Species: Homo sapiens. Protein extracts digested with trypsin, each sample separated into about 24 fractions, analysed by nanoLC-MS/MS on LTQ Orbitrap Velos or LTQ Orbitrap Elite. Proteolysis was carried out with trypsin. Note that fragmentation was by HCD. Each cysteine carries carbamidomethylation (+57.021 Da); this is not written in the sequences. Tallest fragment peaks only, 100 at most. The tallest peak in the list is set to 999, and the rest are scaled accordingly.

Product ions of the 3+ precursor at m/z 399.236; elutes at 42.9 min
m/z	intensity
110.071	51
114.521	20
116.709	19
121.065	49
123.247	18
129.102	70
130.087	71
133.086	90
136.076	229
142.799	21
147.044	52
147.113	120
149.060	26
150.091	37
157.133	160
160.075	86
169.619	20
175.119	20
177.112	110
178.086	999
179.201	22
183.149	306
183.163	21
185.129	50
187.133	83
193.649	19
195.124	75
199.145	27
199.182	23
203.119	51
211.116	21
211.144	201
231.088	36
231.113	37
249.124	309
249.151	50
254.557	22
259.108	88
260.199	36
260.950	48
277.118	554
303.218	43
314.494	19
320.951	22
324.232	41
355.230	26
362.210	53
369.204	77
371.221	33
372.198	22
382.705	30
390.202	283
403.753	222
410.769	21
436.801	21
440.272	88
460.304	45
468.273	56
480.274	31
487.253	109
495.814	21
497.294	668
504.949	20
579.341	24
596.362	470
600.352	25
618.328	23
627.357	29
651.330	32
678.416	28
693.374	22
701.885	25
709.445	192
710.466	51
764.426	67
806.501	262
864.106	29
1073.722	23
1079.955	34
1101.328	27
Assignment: (+42.01)-YALPLVGHRK
Probability correct: 0.99
Modified residues: acetylation on the N-terminus
Elemental formula: C56H90N16O13
Theoretical neutral mass: 1194.6873 Da
Backbone bonds with an ion: 9 of 9
Protein match: Protein disulfide-isomerase A4 (PDIA4, P13667)
Residues: 392-401
Taxon: Homo sapiens
Order not fixed by the main ion series: none
Ion assignments: imm(H) 110.071 | y1-H2O 129.102 | y1-NH3 130.087 | imm(Y) 136.076 | y1 147.113 | int. AL-CO 157.133 | a1 178.086 | int. LP-CO 183.149 | int. AL 185.129 | int. LP 211.144 | a2 249.124 | y4++ 249.151 | b2-H2O 259.108 | b2 277.118 | y2 303.218 | y6++ 355.230 | a3 362.210 | b3 390.202 | y7++ 403.753 | y3 440.272 | b4 487.253 | y9++ 495.814 | y4 497.294 | y5-NH3 579.341 | y5 596.362 | y6 709.445 | y7 806.501